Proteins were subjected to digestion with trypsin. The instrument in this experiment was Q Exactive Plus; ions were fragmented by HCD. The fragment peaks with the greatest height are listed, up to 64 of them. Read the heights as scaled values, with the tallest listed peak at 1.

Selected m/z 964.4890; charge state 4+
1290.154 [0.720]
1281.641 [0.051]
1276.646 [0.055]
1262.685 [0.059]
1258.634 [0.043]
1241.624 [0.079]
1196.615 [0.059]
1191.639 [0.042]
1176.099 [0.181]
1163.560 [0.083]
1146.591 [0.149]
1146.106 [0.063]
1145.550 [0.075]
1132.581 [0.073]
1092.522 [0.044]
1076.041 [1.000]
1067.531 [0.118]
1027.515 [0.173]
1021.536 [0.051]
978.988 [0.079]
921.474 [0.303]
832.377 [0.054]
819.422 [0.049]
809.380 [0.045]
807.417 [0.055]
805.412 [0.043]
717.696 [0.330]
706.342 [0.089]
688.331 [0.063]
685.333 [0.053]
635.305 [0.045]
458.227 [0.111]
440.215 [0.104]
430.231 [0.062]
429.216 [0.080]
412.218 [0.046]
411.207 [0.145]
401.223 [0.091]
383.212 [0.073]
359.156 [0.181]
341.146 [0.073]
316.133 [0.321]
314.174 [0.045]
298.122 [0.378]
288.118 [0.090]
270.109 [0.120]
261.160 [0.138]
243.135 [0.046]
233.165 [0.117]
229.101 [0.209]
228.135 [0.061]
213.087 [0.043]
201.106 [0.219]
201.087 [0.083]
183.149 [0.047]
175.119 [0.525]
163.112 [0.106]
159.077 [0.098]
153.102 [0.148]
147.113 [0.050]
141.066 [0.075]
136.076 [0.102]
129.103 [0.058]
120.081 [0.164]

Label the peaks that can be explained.
120.081 is Imm-F; 136.076 is Imm-Y; 141.066 is b2-18; 159.077 is b2; 175.119 is y1; 201.087 is int. EA; 201.106 is int. PM-28; 213.087 is int. PD; 228.135 is int. AVG; 229.101 is int. PM; 233.165 is int. FL-28; 243.135 is int. LE; 261.160 is int. FL; 270.109 is b3-18; 288.118 is b3; 298.122 is int. PMS-18; 314.174 is int. LEA; 316.133 is int. PMS; 341.146 is b4-18; 359.156 is b4; 411.207 is y6-18^2; 429.216 is int. IPMS; 430.231 is a5; 440.215 is b5-18; 458.227 is b5; 717.696 is y17^3; 807.417 is y12^2; 832.377 is b9-18; 921.474 is y14^2; 978.988 is y15^2; 1027.515 is y16^2; 1067.531 is y17-17^2; 1076.041 is y17^2; 1092.522 is b11; 1132.581 is y18^2; 1145.550 is b12-18; 1163.560 is b12; 1176.099 is y19^2; 1196.615 is y9; 1241.624 is y20^2; 1258.634 is b13-18; 1276.646 is b13; 1281.641 is y21-17^2; 1290.154 is y21^2

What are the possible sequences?
GTEAVGSTFLEAIPMSLPPDVEFNRPFLC[Carbamidomethyl]ILYDR
How sure: confident, 99%
Lower-ranked matches: none in contention